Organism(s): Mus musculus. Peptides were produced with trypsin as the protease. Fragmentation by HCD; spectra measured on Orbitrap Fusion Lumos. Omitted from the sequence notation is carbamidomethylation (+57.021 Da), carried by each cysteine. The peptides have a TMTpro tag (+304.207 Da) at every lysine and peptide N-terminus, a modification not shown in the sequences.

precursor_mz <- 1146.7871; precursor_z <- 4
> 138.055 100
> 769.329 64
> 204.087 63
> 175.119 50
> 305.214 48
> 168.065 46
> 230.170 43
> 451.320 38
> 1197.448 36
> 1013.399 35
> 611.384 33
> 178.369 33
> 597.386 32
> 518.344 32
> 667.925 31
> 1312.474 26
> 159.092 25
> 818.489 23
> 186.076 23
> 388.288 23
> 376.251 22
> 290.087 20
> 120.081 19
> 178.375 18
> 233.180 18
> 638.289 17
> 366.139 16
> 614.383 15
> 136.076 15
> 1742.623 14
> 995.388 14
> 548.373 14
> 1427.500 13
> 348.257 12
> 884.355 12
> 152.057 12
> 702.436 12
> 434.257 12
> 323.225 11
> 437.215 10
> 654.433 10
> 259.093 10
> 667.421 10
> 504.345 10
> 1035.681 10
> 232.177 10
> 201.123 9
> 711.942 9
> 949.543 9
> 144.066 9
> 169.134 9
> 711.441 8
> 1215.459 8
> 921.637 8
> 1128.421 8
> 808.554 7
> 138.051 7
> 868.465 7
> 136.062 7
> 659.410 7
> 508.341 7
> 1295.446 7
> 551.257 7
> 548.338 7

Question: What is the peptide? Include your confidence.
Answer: AKLNWLSVDFNNWKDWEDDS(ph)DEDMSNFDR
Estimated confidence: firm
Other contenders: -

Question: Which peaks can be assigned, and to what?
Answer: {"120.081": "immonium F", "159.092": "immonium W", "175.119": "y1", "201.123": "internal LS", "305.214": "intact tag", "348.257": "a1", "376.251": "b1", "437.215": "y3", "518.344": "b4++", "548.338": "internal KD", "551.257": "y4", "611.384": "b5++", "638.289": "y5", "659.410": "b6-NH3++", "667.925": "b6++", "702.436": "b7-H2O++", "711.441": "b7++", "711.942": "b7++ 13C", "769.329": "y6", "808.554": "b2", "818.489": "b9++", "884.355": "y7", "921.637": "b3", "995.388": "y8-H2O", "1013.399": "y8", "1035.681": "b4", "1128.421": "y9", "1197.448": "y10-H3PO4", "1312.474": "y11-H3PO4", "1427.500": "y12-H3PO4", "1742.623": "y14-H3PO4"}

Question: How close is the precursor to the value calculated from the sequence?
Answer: -0.1 ppm, based on a calculated m/z of 1146.7872.

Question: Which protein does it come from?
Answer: Prostaglandin E synthase 3 (Ptges3, Q9R0Q7), residues 94 to 122.

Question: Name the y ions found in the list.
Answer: y1, y3, y4, y5, y6, y7, y8 and y9.

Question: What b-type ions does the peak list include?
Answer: b1, b2, b3, b4, b5, b6, b7 and b9.